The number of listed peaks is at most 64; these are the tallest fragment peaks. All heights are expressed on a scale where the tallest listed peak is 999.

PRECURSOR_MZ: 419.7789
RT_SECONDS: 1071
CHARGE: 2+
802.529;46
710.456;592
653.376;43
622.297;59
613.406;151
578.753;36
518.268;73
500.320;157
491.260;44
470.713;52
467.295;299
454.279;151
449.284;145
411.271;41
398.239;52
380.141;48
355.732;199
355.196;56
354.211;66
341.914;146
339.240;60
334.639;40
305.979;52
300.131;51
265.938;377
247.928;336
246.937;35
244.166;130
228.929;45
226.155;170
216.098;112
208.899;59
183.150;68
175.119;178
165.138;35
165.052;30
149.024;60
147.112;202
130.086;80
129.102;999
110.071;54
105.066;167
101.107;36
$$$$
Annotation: y1 +K (147.112) | y2 +P (244.166) | y4 +KQ (500.320) | y5 +L (613.406) | y6 +P (710.456) | y6++ (355.732) | b2 +KP (226.155) | b3 +L (339.240) | y1-H2O (129.102) | y1-NH3 (130.086) | y3-H2O (354.211) | y3-NH3 (355.196) | a1 (101.107) | p-NH3++ (411.271) | internal-PLKQ (467.295)
Peptide: KPLKQPK, 95%
Modified residues: none
Formula: C39H71N11O9
Calculated mass: 837.5436 Da
Error: -0.4 ppm
Intensity explained: 56%
Backbone bonds with an ion: 5 of 6
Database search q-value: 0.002
Protein match: Translation machinery-associated protein 7 (TMA7, Q9Y2S6)
Location: 10-16
Precursor neutral mass: 837.543 Da

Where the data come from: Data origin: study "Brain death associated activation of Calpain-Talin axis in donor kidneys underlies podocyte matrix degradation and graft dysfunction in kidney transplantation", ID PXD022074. The sample was prepared from Homo sapiens. Experimental condition: run type: fraction series; material: kidney cortex biopsy, pooled; fraction: gel slice 23. Enzyme used for proteolysis: trypsin. Data were collected on Q Exactive HF.